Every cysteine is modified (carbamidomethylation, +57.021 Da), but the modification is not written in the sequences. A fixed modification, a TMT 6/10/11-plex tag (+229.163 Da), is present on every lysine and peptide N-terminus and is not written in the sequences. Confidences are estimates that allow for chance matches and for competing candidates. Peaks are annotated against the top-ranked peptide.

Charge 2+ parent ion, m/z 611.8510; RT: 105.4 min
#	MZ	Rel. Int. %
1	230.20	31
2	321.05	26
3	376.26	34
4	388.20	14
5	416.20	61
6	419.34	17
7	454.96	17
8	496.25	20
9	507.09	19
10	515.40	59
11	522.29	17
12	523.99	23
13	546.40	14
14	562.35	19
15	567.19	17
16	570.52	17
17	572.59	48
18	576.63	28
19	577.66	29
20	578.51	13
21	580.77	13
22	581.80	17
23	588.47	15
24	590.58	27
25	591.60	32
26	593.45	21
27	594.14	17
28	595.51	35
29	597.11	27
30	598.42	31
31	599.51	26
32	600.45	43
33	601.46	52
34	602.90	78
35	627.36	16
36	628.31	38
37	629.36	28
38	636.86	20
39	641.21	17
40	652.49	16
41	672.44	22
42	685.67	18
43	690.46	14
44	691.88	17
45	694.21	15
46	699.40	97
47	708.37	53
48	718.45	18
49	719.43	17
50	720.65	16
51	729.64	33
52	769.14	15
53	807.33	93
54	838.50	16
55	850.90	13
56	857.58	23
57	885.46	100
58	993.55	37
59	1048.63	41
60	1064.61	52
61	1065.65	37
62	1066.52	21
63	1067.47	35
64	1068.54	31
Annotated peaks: 321.05 y2-NH3 | 388.20 a1 | 416.20 b1 | 515.40 b2 | 523.99 y3 | 595.51 y4 | 600.45 a3 | 602.90 parent-H2O++ | 628.31 b3 | 699.40 b4 | 708.37 y5 | 807.33 y6 | 885.46 b5 | 1048.63 b6
Possible peptides:
#1 WVLAWYR (0.99)
Molecular formula: C59[13C]4H88N13[15N]O11 | Calculated mass: 1221.6862 Da | Mass error: +1.1 ppm | Bonds covered: 6 of 6 | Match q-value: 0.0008 | Protein: Mannosyl-oligosaccharide glucosidase (MOGS, Q13724) | Organism: Homo sapiens | Order not fixed by the main ion series: none

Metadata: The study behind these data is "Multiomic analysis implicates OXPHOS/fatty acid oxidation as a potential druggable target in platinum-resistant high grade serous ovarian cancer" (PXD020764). The sample is from Homo sapiens. Sample conditions: material: cells; health: high grade serous ovarian cancer; extract: acetyl-lysine peptide enrichment (acetylome); multiplexed conditions: cell line pairs (platinum-sensitive and resistant), carboplatin 8 h, 24 h or vehicle, plus bridge channel. Cleaved with trypsin. Acquisition: CID on Orbitrap Fusion. Expect fragment mass errors of up to 0.5 m/z.